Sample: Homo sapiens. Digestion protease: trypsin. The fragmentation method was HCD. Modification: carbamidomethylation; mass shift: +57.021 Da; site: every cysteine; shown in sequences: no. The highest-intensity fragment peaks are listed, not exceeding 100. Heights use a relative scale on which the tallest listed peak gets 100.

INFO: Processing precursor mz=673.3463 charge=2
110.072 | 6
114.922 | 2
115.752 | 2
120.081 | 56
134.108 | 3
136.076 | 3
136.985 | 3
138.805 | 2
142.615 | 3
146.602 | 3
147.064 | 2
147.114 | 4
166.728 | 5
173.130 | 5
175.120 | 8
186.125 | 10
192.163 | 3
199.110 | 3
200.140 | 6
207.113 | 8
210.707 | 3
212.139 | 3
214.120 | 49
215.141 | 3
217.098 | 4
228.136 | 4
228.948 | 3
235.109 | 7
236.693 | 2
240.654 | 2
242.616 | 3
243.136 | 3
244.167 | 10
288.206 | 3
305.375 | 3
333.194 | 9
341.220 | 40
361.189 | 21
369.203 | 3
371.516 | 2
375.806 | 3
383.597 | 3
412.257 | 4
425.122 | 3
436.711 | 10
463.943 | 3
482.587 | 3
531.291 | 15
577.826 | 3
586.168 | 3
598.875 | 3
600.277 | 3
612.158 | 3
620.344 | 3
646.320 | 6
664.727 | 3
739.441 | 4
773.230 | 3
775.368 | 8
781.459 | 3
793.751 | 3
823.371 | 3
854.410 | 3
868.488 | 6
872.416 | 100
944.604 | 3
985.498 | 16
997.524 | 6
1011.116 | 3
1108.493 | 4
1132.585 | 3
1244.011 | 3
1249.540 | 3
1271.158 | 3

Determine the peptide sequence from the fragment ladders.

The precursor appears at m/z 673.3463 with charge 2+; its neutral mass is 1344.678 Da.

The y ions, taken from the C-terminus, build up from water plus a proton (19.018):
y1 175.120: +156.102 = R
y2 288.206: +113.086 = L/I
y4 531.291: +243.085 = a mass that would fit D + Q, or E + N, or G + W
y5 646.320: +115.029 = D
y6 775.368: +129.048 = E
y7 872.416: +97.048 = P
y8 985.498: +113.082 = L/I
Going from the last y ion to the whole peptide (MH+): 360.19 = a gap (residues unknown)

From the N-terminus, the b series, with one proton (1.007) as its origin:
b2 214.120: +213.113 = a mass that would fit G + R, or N + V
b3 361.189: +147.069 = F

From these steps alone: [213.113 Da]FLPED[243.085 Da]LR. Read L as L or I.

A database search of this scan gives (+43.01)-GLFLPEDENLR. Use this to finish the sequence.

Gap 213.113 -> (+43.01)-GL (213.111)
Gap 243.085 -> EN (243.086)
The whole peptide comes to 1344.667 Da, against 1344.678 measured.

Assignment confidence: 99%
Assignments: 175.120: y1 | 288.206: y2 | 531.291: y4 | 646.320: y5 | 775.368: y6 | 872.416: y7 | 436.711: y7^2+ | 985.498: y8 | 214.120: b2 | 361.189: b3 | 854.410: y7-H2O | 186.125: a2 | 333.194: a3 | 200.140: int. NL-CO | 228.136: int. NL | 120.081: imm(F)